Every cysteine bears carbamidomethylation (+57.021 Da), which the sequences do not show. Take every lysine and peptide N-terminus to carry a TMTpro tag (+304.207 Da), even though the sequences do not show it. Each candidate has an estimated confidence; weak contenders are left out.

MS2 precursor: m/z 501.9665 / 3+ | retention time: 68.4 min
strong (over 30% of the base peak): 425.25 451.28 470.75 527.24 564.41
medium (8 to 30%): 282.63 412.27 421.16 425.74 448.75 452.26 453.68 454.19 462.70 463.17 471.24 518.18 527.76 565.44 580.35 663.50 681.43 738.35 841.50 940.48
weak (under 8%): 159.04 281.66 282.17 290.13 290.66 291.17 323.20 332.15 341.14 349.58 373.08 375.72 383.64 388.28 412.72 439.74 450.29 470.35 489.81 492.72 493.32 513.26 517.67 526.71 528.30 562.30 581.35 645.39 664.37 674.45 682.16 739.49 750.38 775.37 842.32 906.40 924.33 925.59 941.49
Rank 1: NVYCVIK
Assignment confidence: high
Modifications: only the fixed ones
Molecular formula: C56[13C]14H116N12[15N]4O17S
Precursor error: +0.0 ppm
Share of listed intensity explained: 56%
Bond coverage: 4 of 6
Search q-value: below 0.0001
Protein: 30S ribosomal protein S10 (rpsJ, A0ABY3WJH0)
Location: 47-53
Organism: Streptomyces formicae
Order not fixed by the main ion series: N1-Y3
Peak annotations: y1 = 451.28 | y2 = 564.41 | y2++ = 282.63 | y3 = 663.50 | b3 = 681.43 | b4 = 841.50 | b4++ = 421.16 | b5 = 940.48 | b5++ = 470.75 | b6++ = 527.24 | y3-H2O = 645.39 | y4++ or b4-H2O++ = 412.27 | b2 or b6-H2O++ = 518.18 | y1 iso1 = 452.26 | y2 iso1 = 565.44 | b4 iso1 = 842.32 | b5 iso1 = 941.49

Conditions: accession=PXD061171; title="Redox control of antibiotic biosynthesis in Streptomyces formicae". Origin (species): Streptomyces formicae. Sample conditions: material: whole-cell biomass; medium: SFM agar; time: 5 days growth. The digest was prepared with trypsin. MS instrument: Orbitrap Eclipse | fragmentation: CID. Fragment tolerance: 0.5 m/z.